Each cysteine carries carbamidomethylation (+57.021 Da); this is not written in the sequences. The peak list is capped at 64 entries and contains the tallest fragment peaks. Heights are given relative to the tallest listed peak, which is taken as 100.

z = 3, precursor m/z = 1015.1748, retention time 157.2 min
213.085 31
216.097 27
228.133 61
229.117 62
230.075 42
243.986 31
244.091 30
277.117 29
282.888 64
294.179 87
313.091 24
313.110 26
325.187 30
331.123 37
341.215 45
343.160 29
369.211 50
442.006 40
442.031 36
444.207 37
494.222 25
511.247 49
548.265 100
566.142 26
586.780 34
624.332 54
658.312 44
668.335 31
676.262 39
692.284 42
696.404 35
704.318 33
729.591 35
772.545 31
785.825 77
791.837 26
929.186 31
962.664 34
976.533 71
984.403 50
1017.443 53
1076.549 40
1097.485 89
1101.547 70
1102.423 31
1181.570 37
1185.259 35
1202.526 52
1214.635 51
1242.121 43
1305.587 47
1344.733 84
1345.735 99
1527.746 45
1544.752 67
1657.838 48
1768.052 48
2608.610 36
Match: LDNYDAPDIANIAISNELFEEAFAIFK, 90%
PTMs: none | Monoisotopic mass: 3042.4862 Da | Error: +5.4 ppm | Explained intensity: 30% | Cleavages seen: 11 of 26 | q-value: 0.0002
Annotation: b2 at 229.117 | y2 at 294.179 | int SNE-H2O at 313.110 | int SNE at 331.123 | b3 at 343.160 | int ISNE at 444.207 | int PDIAN at 511.247 | int PDIANI at 624.332 | b6 at 692.284 | y6 at 696.404 | b9 at 1017.443 | y9 at 1101.547 | b11 at 1202.526 | y10 at 1214.635 | y13 at 1544.752 | y14 at 1657.838

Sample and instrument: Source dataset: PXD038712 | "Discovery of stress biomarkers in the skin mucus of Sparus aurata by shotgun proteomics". The sample comes from Sparus aurata. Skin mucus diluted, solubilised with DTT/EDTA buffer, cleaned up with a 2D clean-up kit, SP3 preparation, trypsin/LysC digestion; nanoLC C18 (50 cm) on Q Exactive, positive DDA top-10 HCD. Cleavage enzyme: trypsin. Instrument | Q Exactive.